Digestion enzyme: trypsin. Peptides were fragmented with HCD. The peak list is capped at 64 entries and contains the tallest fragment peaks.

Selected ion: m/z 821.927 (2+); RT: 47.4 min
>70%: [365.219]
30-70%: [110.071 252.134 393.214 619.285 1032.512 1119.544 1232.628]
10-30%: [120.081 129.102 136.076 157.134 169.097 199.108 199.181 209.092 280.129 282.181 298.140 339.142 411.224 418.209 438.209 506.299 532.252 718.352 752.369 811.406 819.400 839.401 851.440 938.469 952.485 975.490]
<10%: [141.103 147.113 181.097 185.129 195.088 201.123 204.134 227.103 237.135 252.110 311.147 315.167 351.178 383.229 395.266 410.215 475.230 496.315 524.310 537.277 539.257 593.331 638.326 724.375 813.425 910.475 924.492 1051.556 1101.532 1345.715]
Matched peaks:
| m/z | ion |
|---|---|
| 1119.544 | y12 |
| 393.214 | b4-H2O |
| 619.285 | y6 |
| 110.071 | Imm-H |
| 1032.512 | y11 |
| 1232.628 | y13 |
| 157.134 | internal AL-CO |
| 819.400 | y8 |
| 282.181 | internal PAL |
| 169.097 | internal PA |
| 298.140 | b3 |
| 411.224 | b4 |
| 418.209 | y3 |
| 532.252 | y5 |
| 199.108 | a2 |
| 339.142 | internal SGGH |
| 506.299 | b5-H2O |
| 136.076 | Imm-Y |
| 718.352 | y7 |
| 975.490 | y10 |
| 209.092 | b2-H2O |
| 280.129 | b3-H2O |
| 383.229 | a4 |
| 237.135 | internal HV |
| 201.123 | internal LS |
| 315.167 | internal LSGG |
| 351.178 | internal GGHV |
| 195.088 | internal GH |
| 593.331 | b6-H2O |
| 1101.532 | y12-H2O |
| 252.110 | internal GGH |
| 475.230 | y4 |
| 496.315 | a5 |
| 185.129 | internal AL |
| 1345.715 | y14 |
| 227.103 | b2 |
| 524.310 | b5 |
| 395.266 | internal PALL |
| 141.103 | internal PA-CO |
Rank 1: EPALLSGGVTVSGGHVY
Chance of being right: 0.99
Mods: none
Calculated mass: 1641.8362 Da
Share of listed intensity explained: 61%
Bond coverage: 12 of 16
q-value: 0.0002
Neutral mass: 1641.839 Da
Cleavage: one end was not made by the enzyme
Order not shown by the fragments: E1-P2, G8-V9, H15-Y17